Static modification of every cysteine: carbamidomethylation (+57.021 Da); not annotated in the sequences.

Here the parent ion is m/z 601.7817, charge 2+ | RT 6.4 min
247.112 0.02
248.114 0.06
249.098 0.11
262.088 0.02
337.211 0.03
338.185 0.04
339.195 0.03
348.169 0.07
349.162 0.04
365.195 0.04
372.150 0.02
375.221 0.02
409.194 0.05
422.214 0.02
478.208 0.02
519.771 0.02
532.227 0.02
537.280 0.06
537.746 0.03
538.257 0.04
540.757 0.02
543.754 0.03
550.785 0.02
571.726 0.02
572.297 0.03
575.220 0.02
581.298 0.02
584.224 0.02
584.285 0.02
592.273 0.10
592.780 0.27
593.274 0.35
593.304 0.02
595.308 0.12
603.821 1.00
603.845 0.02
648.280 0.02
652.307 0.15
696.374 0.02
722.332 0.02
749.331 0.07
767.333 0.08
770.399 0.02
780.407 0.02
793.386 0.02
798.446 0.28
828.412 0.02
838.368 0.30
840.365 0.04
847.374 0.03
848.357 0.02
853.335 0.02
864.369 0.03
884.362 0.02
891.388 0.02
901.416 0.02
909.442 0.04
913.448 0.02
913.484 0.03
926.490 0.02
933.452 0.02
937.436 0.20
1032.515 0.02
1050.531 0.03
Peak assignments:
537.280 y(4)
652.307 y(5)
767.333 y(6)
838.368 y(7)
937.436 y(8)
537.746 y(9)++
365.195 b(3)
749.331 y(6)-H2O
248.114 b(2)-H2O
249.098 b(2)-NH3
348.169 b(3)-NH3
648.280 b(6)-H2O
592.780 precursor-H2O++
593.274 precursor-NH3++
Best hit: QHVADDYAQR 0.99
Mods: none | Calculated monoisotopic mass: 1201.5476 Da | Mass error: +1.0 ppm | Matched intensity: 41% | Measured neutral mass: 1201.549 Da | Order not fixed by the main ion series: Y7-R10

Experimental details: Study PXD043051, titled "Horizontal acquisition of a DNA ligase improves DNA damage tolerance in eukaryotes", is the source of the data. The origin of the sample is Adineta vaga. Sample conditions: material: whole animal soluble protein extract. The digest was prepared with trypsin. The peptides were measured on timsTOF Pro.